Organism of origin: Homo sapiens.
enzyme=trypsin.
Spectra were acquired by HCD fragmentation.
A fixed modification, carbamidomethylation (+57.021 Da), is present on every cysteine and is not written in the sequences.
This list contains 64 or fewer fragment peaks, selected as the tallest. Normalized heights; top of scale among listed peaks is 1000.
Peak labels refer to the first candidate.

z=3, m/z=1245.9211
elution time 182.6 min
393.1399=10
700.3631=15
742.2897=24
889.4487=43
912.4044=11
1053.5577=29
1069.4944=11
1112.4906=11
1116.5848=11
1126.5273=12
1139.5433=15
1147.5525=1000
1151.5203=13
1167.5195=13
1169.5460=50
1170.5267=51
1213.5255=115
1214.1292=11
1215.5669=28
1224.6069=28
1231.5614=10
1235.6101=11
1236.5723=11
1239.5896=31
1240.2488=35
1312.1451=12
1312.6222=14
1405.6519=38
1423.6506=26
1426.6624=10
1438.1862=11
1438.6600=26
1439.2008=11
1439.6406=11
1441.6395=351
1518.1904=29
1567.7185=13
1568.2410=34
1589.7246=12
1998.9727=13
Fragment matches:
889.4487  y8
1426.6624  y12
1147.5525  y19^2
1312.1451  y22^2
1438.1862  y24^2
1518.1904  y25^2
1567.7185  y26^2
1169.5460  y30^3
700.3631  b7
1112.4906  b10
1213.5255  b11
1441.6395  b13
1423.6506  b24^2
1239.5896  prec-H2O^3
Suggested sequence: LDGPFAVCHDTLDPRPFLEQCVYDLCVVGGER via the M+1 peak (confidence 90%)
Mods: only the fixed ones; Elemental formula: C163H248N44O51S3; Calculated monoisotopic mass: 3733.7327 Da; Source protein: IgGFc-binding protein (FCGBP, Q9Y6R7); Protein positions: 680-711; Order not shown by the fragments: L1-D2, G3-A6, H9-D10, L12-D13, P14-Q20, C21-D24, L25-R32